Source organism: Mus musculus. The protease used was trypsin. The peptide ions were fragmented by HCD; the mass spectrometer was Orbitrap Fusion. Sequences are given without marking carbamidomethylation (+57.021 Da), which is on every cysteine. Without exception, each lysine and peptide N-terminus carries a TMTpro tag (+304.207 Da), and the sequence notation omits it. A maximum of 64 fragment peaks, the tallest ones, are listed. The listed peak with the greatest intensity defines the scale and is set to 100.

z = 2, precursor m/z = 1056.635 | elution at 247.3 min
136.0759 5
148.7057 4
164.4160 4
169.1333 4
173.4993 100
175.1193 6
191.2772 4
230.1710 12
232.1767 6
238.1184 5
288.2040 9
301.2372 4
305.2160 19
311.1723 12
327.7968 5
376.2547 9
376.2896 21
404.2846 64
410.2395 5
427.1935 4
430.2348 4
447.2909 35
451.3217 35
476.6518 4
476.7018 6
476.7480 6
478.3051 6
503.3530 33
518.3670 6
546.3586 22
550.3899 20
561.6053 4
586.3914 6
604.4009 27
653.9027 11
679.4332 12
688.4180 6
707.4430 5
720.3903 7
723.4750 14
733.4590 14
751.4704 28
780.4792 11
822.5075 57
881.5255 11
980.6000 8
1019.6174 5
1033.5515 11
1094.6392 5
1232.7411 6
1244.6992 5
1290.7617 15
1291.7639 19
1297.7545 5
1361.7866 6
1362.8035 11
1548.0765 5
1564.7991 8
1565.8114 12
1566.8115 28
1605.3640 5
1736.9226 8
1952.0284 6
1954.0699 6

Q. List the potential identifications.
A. VVTFAPVNVTTEVK
P(correct): 0.99

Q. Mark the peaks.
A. {"404.2846": "b1", "822.5075": "b5", "451.3217": "y1", "503.3530": "b2", "751.4704": "b4", "604.4009": "b3", "376.2896": "a1", "550.3899": "y2", "305.2160": "whole tag", "1291.7639": "y9 M+1", "1290.7617": "y9", "723.4750": "a4", "733.4590": "b4-18", "311.1723": "internal PVN", "679.4332": "y3", "881.5255": "y5", "780.4792": "y4", "980.6000": "y6", "586.3914": "b3-18", "1094.6392": "y7", "410.2395": "internal PVNV"}

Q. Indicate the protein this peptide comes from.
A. Elongation factor 1-alpha 1 (Eef1a1, P10126), residues 277 to 290.

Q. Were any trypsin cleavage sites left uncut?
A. It has none.

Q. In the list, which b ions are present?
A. b1, b2, b3, b4 and b5.

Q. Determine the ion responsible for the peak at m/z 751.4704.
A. Ion: b4. m/z: 751.4704. Corresponds to the first 4 residues (VVTF), charge 1+.